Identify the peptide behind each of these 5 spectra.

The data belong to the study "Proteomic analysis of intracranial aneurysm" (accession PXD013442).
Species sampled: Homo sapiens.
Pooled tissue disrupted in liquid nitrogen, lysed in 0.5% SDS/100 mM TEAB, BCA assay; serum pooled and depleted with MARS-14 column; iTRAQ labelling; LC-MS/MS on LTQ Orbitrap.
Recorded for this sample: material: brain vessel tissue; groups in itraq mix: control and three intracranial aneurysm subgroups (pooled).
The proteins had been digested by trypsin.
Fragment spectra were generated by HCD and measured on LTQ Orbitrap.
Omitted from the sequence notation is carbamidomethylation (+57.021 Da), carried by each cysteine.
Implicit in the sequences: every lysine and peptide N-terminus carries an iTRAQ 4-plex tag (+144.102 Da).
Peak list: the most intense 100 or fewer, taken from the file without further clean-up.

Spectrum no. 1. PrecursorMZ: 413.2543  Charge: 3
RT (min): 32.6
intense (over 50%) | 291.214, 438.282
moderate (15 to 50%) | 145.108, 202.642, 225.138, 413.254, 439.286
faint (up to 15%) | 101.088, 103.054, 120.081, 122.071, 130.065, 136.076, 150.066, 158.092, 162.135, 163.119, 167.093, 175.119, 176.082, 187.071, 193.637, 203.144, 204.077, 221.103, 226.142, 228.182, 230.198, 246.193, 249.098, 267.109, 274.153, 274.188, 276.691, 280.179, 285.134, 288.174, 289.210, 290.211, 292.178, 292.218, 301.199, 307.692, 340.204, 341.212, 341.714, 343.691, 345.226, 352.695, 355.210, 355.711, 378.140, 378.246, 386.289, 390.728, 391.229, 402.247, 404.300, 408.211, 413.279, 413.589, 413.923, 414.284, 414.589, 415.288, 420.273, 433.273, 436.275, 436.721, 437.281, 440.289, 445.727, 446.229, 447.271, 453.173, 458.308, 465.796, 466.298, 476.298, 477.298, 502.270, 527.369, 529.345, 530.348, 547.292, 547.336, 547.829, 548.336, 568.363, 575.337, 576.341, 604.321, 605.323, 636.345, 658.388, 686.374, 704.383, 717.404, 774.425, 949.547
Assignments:
mz,ion
175.119,y1
345.226,y3
458.308,y4
529.345,y5
658.388,y6
465.796,y7++
355.210,b3++
390.728,b4++
447.271,b5++
158.092,y1-NH3
280.179,a1
413.254,prec+++
136.076,imm Y
145.108,tag ion
355.711,b3++ iso1
391.229,b4++ iso1
413.589,prec+++ iso1
413.923,prec+++ iso2
466.298,y7++ iso1
530.348,y5 iso1
Hits: {"YKEALLGR": "90%"}
Molecular formula: C51[13C]6H96N14[15N]2O14
Measured neutral mass: 1236.741 Da

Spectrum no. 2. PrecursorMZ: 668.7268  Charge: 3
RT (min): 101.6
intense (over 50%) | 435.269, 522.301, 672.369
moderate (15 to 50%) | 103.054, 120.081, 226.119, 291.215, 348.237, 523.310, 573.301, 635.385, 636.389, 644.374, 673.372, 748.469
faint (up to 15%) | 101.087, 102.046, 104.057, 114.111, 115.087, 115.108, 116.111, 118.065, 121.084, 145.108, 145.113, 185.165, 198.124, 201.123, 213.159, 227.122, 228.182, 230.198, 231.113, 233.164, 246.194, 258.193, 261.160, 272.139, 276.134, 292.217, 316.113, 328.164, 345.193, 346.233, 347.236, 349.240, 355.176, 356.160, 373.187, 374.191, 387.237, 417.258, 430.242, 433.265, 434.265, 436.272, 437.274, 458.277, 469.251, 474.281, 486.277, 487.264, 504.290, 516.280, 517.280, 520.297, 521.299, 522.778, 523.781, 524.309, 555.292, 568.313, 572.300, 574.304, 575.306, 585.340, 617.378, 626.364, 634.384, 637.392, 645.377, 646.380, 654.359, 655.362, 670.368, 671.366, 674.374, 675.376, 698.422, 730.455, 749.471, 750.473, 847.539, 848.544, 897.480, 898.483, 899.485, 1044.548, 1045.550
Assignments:
mz,ion
291.215,y1
348.237,y2
435.269,y3
522.301,y4
635.385,y5
748.469,y6
847.539,y7
258.193,b1
387.237,b2
516.280,b3
573.301,b4
672.369,b5
897.480,b7
1044.548,b8
417.258,y3-H2O
504.290,y4-H2O
617.378,y5-H2O
730.455,y6-H2O
555.292,b4-H2O
654.359,b5-H2O
230.198,a1
644.374,a5
185.165,int LV-CO
198.124,int PQ-CO
201.123,int IS
213.159,int LV
226.119,int PQ
233.164,int FL-CO
261.160,int FL
276.134,int QF
316.113,int EEG
373.187,int PQF
585.340,int PQFLV
698.422,int PQFLVL
120.081,imm F
145.108,tag ion
114.111,reporter
115.108,reporter
116.111,reporter
121.084,imm F iso1
227.122,int PQ iso1
292.217,y1 iso1
349.240,y2 iso1
374.191,int PQF iso1
436.272,y3 iso1
437.274,y3 iso2
517.280,b3 iso1
523.310,y4 iso1
524.309,y4 iso2
574.304,b4 iso1
575.306,b4 iso2
636.389,y5 iso1
637.392,y5 iso2
645.377,a5 iso1
646.380,a5 iso2
655.362,b5-H2O iso1
673.372,b5 iso1
674.374,b5 iso2
675.376,b5 iso3
749.471,y6 iso1
750.473,y6 iso2
848.544,y7 iso1
898.483,b7 iso1
899.485,b7 iso2
1045.550,b8 iso1
Hits: {"IEEGVPQFLVLISSGK": "99%"}
Molecular formula: C87[13C]6H154N20[15N]2O26
Measured neutral mass: 2003.159 Da

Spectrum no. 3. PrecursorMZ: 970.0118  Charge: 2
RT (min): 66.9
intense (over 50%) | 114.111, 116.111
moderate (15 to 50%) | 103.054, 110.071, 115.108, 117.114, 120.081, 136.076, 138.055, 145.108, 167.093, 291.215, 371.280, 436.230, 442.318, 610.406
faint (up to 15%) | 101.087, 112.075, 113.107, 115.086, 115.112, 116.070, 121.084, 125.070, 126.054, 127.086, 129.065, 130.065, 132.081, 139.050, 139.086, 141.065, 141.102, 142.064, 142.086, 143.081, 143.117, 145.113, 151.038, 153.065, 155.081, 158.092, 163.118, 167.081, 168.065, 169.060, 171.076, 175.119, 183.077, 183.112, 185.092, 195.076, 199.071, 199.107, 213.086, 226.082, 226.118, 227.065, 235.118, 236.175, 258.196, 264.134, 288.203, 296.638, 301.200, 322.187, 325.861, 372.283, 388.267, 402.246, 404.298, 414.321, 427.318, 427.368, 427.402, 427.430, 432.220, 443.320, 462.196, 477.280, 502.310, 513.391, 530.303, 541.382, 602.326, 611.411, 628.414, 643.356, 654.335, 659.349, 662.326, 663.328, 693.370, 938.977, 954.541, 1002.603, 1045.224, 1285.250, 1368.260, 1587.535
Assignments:
mz,ion
175.119,y1
322.187,y2
436.230,y3
258.196,b1
371.280,b2
442.318,b3
541.382,b4
628.414,b5
158.092,y1-NH3
610.406,b5-H2O
414.321,a3
513.391,a4
120.081,imm F
145.108,tag ion
114.111,reporter
115.108,reporter
115.112,reporter
116.111,reporter
117.114,reporter
121.084,imm F iso1
372.283,b2 iso1
443.320,b3 iso1
611.411,b5-H2O iso1
Hits: {"IIAVSFPSTANEENFR": "90%"}
Molecular formula: C84[13C]3H135N22[15N]O27
Measured neutral mass: 1938.009 Da

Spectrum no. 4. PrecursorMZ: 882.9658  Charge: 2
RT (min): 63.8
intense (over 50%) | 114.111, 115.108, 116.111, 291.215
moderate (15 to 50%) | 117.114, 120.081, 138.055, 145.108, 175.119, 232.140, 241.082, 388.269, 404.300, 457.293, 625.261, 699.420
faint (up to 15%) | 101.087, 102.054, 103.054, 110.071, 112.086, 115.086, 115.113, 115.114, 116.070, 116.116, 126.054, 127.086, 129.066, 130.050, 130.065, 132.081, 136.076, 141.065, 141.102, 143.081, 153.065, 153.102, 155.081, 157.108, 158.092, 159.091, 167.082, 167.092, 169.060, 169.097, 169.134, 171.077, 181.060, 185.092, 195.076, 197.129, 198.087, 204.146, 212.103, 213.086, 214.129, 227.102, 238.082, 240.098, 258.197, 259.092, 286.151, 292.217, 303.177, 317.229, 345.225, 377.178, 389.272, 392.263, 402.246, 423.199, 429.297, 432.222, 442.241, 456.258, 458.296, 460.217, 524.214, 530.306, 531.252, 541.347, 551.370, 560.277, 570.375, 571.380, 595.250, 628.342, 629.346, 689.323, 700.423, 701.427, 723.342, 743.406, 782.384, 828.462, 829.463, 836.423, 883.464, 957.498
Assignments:
mz,ion
175.119,y1
303.177,y2
432.222,y3
723.342,y6
836.423,y7
232.140,b1
345.225,b2
541.347,b4
743.406,b6
157.108,y1-H2O
158.092,y1-NH3
286.151,y2-NH3
560.277,y10-H2O++
204.146,a1
317.229,a2
102.054,imm E
112.086,imm R-NH3
120.081,imm F
145.108,tag ion
114.111,reporter
115.108,reporter
115.113,reporter
115.114,reporter
116.111,reporter
116.116,reporter
117.114,reporter
Hits: {"SLPVSDSVLSGFEQR": "99%"}
Molecular formula: C74[13C]3H125N20[15N]O26
Measured neutral mass: 1763.917 Da

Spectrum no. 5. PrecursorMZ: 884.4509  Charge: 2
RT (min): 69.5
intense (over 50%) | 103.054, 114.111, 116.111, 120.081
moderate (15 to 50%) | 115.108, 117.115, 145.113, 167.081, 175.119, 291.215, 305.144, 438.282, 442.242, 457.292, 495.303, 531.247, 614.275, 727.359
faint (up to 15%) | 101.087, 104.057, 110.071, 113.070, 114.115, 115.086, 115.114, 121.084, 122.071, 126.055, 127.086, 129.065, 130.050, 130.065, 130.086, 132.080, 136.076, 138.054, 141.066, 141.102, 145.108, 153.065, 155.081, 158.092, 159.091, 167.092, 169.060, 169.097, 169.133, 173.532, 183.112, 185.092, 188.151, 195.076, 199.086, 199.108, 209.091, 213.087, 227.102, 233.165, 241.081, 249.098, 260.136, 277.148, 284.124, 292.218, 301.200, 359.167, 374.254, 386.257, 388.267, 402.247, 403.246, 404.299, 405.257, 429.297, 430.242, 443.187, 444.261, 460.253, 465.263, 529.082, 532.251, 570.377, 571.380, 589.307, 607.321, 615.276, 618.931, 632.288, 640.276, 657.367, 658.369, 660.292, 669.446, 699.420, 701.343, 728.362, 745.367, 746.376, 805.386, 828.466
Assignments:
mz,ion
291.215,y1
438.282,y2
495.303,y3
658.369,y4
260.136,b1
460.253,b3
607.321,b4
442.242,b3-H2O
589.307,b4-H2O
805.386,b6-H2O
120.081,imm F
136.076,imm Y
145.108,tag ion
114.111,reporter
114.115,reporter
115.108,reporter
115.114,reporter
116.111,reporter
117.115,reporter
121.084,imm F iso1
292.218,y1 iso1
Hits: {"DLSFSEVTSYGFK": "90%"}
Molecular formula: C76[13C]6H122N16[15N]2O25
Measured neutral mass: 1766.887 Da